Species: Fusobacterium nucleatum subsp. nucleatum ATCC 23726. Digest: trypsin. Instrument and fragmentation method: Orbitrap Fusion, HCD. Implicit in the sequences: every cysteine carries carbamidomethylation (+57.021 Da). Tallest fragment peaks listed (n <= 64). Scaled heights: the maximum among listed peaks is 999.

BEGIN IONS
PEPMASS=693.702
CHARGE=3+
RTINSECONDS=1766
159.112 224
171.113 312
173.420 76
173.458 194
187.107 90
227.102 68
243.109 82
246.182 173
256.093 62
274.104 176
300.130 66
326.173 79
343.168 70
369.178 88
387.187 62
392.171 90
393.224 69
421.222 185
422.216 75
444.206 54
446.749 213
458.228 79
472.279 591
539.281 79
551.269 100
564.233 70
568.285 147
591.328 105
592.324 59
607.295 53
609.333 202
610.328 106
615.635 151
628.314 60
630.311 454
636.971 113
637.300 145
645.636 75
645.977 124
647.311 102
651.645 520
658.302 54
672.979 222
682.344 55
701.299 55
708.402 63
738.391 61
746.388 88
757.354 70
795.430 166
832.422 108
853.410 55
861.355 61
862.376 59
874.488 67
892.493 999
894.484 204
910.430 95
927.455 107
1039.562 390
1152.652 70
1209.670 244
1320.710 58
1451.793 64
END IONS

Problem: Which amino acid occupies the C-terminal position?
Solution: K, lysine.

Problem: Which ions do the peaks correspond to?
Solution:
  892.493 y8
  472.279 y4
  1039.562 y9
  171.113 b2
  1209.670 y11
  159.112 internal SV-28
  446.749 y8^2
  609.333 y5
  421.222 internal PSVH
  274.104 internal GDT
  246.182 y2
  795.430 y7
  927.455 b10
  610.328 b7-18
  591.328 y5-18
  910.430 b10-17
  187.107 internal SV
  243.109 internal NQ
  539.281 b6-18
  326.173 internal PEV
  343.168 b4
  1152.652 y10
  227.102 internal PE
  874.488 y8-18
  300.130 internal NQG
  708.402 y6
  256.093 internal GDT-18
  387.187 internal GDTL
  1320.710 y12-17
  853.410 b9-17
  444.206 b5

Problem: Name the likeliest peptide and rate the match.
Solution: AVGDTLANQGLFPSVHPEVK [confident]

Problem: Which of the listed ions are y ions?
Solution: y2, y4, y5, y6, y7, y8, y9, y10 and y11.